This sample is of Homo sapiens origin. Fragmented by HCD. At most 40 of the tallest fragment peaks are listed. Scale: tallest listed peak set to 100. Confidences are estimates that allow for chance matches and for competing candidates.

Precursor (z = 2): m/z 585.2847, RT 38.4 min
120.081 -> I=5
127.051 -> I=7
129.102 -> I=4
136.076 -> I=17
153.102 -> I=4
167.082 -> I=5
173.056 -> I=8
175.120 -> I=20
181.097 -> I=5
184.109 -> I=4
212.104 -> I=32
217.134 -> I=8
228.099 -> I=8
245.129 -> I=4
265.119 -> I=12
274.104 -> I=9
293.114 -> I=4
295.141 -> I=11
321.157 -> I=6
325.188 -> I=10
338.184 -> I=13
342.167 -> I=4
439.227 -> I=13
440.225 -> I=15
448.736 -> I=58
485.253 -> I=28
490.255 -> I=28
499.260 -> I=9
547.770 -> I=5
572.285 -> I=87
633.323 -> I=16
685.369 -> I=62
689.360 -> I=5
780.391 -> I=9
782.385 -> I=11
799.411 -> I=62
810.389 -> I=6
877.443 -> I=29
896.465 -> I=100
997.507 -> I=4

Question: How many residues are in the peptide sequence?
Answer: 10 residues long.

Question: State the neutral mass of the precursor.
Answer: From (m/z − 1.00728) × 2 we get 1168.555 Da.

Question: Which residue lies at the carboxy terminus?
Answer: R, arginine.

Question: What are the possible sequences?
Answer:
#1 GDTPNLSFYR, 99%

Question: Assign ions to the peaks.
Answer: 175.120 is y1; 338.184 is y2; 485.253 is y3; 572.285 is y4; 685.369 is y5; 799.411 is y6; 896.465 is y7; 448.736 is y7²⁺; 997.507 is y8; 499.260 is y8²⁺; 173.056 is b2; 274.104 is b3; 321.157 is y2-NH3; 782.385 is y6-NH3; 440.225 is y7-NH3²⁺; 490.255 is y8-H2O²⁺; 547.770 is y9-H2O²⁺; 184.109 is int(PN-CO); 212.104 is int(PN); 325.188 is int(PNL); 120.081 is imm(F); 136.076 is imm(Y)

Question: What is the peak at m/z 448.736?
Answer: m/z 448.736 = y7²⁺; the last 7 residues (PNLSFYR), charge 2+.